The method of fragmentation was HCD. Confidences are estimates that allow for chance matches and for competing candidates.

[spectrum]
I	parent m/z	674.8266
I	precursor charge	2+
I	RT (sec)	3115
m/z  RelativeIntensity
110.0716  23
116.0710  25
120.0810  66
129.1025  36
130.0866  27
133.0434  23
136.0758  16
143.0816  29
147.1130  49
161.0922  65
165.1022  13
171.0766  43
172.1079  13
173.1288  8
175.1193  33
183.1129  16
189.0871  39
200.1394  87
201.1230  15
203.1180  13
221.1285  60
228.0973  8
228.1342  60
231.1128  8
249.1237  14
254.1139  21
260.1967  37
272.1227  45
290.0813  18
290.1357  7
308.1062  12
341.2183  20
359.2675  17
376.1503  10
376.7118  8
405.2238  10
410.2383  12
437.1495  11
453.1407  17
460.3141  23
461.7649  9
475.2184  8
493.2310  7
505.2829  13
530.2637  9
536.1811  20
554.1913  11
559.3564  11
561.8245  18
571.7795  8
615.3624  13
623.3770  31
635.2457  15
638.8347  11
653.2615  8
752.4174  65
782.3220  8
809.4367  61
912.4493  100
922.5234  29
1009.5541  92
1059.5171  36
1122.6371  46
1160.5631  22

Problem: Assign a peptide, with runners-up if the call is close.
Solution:
1. TSTFC(cam)EYTVIK [99%]

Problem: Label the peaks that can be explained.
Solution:
y7: 912.45
imm(F): 120.08
a2: 161.09
y6: 752.42
TF-CO internal: 221.13
y1: 147.11
b3-H2O: 272.12
b2-H2O: 171.08
b2: 189.09
y2: 260.20
y1-H2O: 129.10
y8: 1059.52
y5: 623.38
y1-NH3: 130.09
y4: 460.31
imm(C(cam)): 133.04
y9: 1160.56
C(cam)E internal: 290.08
C(cam)EY internal: 453.14
y3: 359.27
imm(Y): 136.08
TV-H2O internal: 183.11
TV internal: 201.12
TF internal: 249.12
FC(cam) internal: 308.11
FC(cam)E internal: 437.15
C(cam)EYT internal: 554.19
y8^2: 530.26
y9-H2O^2: 571.78
TF-H2O internal: 231.11
TV-CO internal: 173.13
y6^2: 376.71
EYTV internal: 493.23
b3: 290.14
Apparently also in the isolation window: NLLSLGHNNIVR [z=2] - y1 175.12, b2 228.13, b3 341.22, y5 615.36, y7 809.44, y8 922.52, y9 1009.55, y10 1122.64